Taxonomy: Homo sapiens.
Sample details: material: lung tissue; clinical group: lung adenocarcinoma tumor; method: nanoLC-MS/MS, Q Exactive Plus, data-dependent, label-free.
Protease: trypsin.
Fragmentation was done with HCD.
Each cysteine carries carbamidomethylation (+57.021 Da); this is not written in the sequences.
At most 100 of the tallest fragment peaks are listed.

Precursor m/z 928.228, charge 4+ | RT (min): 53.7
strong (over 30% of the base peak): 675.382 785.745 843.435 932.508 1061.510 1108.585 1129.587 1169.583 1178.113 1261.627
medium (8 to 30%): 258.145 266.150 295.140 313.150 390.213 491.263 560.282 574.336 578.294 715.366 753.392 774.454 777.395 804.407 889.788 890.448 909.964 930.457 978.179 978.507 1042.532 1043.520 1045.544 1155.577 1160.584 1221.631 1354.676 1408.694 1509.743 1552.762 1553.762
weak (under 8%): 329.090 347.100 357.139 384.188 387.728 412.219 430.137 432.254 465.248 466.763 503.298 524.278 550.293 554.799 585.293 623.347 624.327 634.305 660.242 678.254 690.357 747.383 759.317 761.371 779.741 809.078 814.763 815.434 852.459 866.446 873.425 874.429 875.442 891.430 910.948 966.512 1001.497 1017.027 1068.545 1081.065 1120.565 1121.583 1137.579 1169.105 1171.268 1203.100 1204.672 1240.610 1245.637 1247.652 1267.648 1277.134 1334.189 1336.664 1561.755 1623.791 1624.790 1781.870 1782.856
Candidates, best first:
1) AQPPAPQSPPAPQSPPAGTLSGLSQTHPSQQHVGLSR via the M+1 peak: 90%
Modified residues: none
Formula: C160H254N50O52
Calculated mass: 3707.8768 Da
Matched intensity: 51%
From protein: Latent-transforming growth factor beta-binding protein 2 (LTBP2, Q14767)
Position in protein: 260-296
Marked peaks: y23+++ = 785.745 | y23++ = 1178.113 | y22++ = 1129.587 | y23-NH3++ = 1169.583 | y10 = 1108.585 | int. PPAPQS = 578.294 | y29+++ isotope = 978.507 | b11 = 1042.532 | y7+++ = 266.150 | y24++ = 1221.631 | int. PQS = 313.150 | b8 = 777.395 | y20++ = 1045.544 | b14 = 1354.676 | y29+++ = 978.179 | int. PQS-H2O = 295.140 | int. PPAPQ = 491.263 | y17++ = 909.964 | y7-NH3++ = 390.213 | y26+++ = 889.788 | y22+++ = 753.392 | int. LSG = 258.145 | y26++ = 1334.189 | b12-H2O = 1121.583 | y21++ = 1081.065 | y18++ = 966.512 | y10++ = 554.799 | b14-H2O = 1336.664 | int. APQS = 384.188 | y16++ = 866.446 | b7 = 690.357 | b5 = 465.248 | b13 = 1267.648 | b9 = 874.429 | y24+++ = 814.763 | y4 = 432.254 | y14 = 1561.755 | y22-H2O++ = 1120.565 | y19++ = 1017.027 | y25-NH3++ = 1277.134 | y11 = 1245.637 | y23-H2O++ = 1169.105